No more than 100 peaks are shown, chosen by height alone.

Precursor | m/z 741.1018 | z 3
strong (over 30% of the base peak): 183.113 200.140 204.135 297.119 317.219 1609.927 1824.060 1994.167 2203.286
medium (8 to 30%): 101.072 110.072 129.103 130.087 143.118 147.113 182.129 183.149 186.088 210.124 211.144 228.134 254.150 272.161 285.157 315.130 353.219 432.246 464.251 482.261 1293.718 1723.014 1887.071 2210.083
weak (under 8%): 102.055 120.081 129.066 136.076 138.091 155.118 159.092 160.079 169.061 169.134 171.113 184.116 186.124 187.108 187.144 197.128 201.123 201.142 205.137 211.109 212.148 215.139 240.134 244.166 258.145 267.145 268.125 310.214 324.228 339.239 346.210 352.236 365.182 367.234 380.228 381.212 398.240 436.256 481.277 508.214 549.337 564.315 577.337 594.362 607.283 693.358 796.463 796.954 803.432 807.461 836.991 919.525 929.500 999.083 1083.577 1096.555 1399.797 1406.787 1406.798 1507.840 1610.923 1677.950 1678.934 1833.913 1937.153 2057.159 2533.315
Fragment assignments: 147.113 = y1 | 204.135 = y2 | 317.219 = y3 | 432.246 = y4 | 803.432 = y8 | 1399.797 = y13 | 1609.927 = y15 | 1723.014 = y16 | 1824.060 = y17 | 1937.153 = y18 | 1994.167 = y19 | 228.134 = b2 | 285.157 = b3 | 398.240 = b4 | 129.103 = y1-18 | 130.087 = y1-17 | 186.124 = y2-18 | 187.108 = y2-17 | 796.463 = y15-18^2 | 796.954 = y15-17^2 | 210.124 = b2-18 | 211.109 = b2-17 | 267.145 = b3-18 | 380.228 = b4-18 | 381.212 = b4-17 | 481.277 = b5-18 | 482.261 = b5-17 | 594.362 = b6-18 | 836.991 = b16-18^2 | 1887.071 = b18-18 | 101.072 = a1 | 200.140 = a2 | 143.118 = internal GL-28 | 171.113 = internal GL | 183.149 = internal LP-28 | 187.144 = internal LT-28 | 197.128 = internal LT-18 | 211.144 = internal LP | 215.139 = internal LT | 254.150 = internal GLT-18 | 272.161 = internal GLT | 310.214 = internal PLV | 324.228 = internal LPL | 102.055 = immonium E | 201.142 = a2 iso1 | 205.137 = y2 iso1 | 212.148 = internal LP iso1 | 1610.923 = y15 iso1
Top candidate: QVGLTLPLVVRLEGTNVDLGK - 0.99
Chemical formula: C99H173N27O30 | Calculated monoisotopic mass: 2220.2842 Da | Mass error: -0.3 ppm | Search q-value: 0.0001 | Protein: Succinate--CoA ligase [ADP-forming] subunit beta (sucC, P80886) | Protein positions: 338-358 | Protein's organism: Bacillus subtilis | Order taken from the database: Q1-V2, P7-L8, V9-E13, G14-V17

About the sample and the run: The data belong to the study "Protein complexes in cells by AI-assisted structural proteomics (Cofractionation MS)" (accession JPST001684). The sample material stems from Bacillus subtilis subsp. subtilis str. 168. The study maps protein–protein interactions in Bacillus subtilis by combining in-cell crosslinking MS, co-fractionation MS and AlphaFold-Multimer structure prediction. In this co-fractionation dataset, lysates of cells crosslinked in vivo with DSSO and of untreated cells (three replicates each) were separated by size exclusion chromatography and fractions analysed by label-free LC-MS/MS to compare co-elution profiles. The sample: strain: 168. The digestion used trypsin. The measurements were made on Q Exactive.